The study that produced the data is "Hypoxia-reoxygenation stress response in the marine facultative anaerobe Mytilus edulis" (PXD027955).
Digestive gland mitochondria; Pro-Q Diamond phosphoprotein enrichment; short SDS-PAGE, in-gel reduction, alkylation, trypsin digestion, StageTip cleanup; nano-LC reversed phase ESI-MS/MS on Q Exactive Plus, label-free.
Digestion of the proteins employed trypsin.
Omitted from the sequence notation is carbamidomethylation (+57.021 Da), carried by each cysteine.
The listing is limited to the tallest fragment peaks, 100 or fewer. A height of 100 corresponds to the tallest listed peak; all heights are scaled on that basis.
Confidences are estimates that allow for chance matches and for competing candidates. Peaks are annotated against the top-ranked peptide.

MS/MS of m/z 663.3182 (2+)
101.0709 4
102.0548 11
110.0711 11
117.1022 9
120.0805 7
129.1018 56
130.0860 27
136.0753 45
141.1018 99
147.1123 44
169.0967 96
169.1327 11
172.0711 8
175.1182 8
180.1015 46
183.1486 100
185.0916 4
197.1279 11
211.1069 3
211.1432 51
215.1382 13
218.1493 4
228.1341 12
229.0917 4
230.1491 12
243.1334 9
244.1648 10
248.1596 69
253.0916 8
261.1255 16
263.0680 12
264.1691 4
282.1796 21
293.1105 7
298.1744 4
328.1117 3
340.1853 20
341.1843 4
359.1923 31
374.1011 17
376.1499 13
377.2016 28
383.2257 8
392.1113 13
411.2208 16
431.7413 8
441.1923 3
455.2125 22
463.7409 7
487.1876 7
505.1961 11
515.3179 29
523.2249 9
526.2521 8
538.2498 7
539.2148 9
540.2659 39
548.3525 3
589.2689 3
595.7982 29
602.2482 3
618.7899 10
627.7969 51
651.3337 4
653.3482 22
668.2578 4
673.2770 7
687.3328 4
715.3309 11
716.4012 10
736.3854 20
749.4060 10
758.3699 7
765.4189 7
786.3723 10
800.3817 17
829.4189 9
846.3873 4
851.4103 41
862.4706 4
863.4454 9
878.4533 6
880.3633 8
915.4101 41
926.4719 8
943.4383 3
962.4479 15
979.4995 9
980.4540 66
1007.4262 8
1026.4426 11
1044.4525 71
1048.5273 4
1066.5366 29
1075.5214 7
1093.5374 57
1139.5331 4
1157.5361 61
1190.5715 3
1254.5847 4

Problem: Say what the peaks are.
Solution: {"102.0548": "E immonium", "129.1018": "y1-H2O", "130.0860": "y1-NH3", "136.0753": "Y immonium", "141.1018": "a2", "147.1123": "y1", "169.0967": "b2", "183.1486": "PL-CO internal", "211.1432": "PL internal", "215.1382": "LE-CO internal", "230.1491": "y2-H2O", "243.1334": "LE internal", "248.1596": "y2", "261.1255": "M(+15.99)L internal", "263.0680": "DM(+15.99) internal", "264.1691": "b3-H2O", "282.1796": "b3", "293.1105": "YE internal", "340.1853": "PLE internal", "359.1923": "y3-H2O", "374.1011": "EDM(+15.99)-H2O internal", "376.1499": "DM(+15.99)L internal", "377.2016": "y3", "383.2257": "a4", "392.1113": "EDM(+15.99) internal", "411.2208": "b4", "455.2125": "PLED internal", "505.1961": "LEDM(+15.99) internal", "526.2521": "b5", "539.2148": "DM(+15.99)LY internal", "540.2659": "y4", "595.7982": "y10-CH4SO^2", "602.2482": "PLEDM(+15.99) internal", "618.7899": "y10-H2O^2", "627.7969": "y10^2", "653.3482": "y5", "673.2770": "b6", "715.3309": "PLEDM(+15.99)L internal", "736.3854": "y6-CH4SO", "758.3699": "a7", "786.3723": "b7", "800.3817": "y6", "851.4103": "y7-CH4SO", "915.4101": "y7", "980.4540": "y8-CH4SO", "1026.4426": "y8-H2O", "1044.4525": "y8", "1093.5374": "y9-CH4SO", "1139.5331": "y9-H2O", "1157.5361": "y9", "1254.5847": "y10"}

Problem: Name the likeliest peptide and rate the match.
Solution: APLEDM(+15.99)LYETK
Confidence: 99%
Not ruled out: none

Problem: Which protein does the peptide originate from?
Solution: Guanylate cyclase (MEDL_20073, A0A8S3RGD5), residues 259 to 269; the same sequence is also encoded elsewhere (other genes: 1).

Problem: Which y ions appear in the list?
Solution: y1, y2, y3, y4, y5, y6, y7, y8, y9 and y10.

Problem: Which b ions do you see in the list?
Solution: b2, b3, b4, b5, b6 and b7.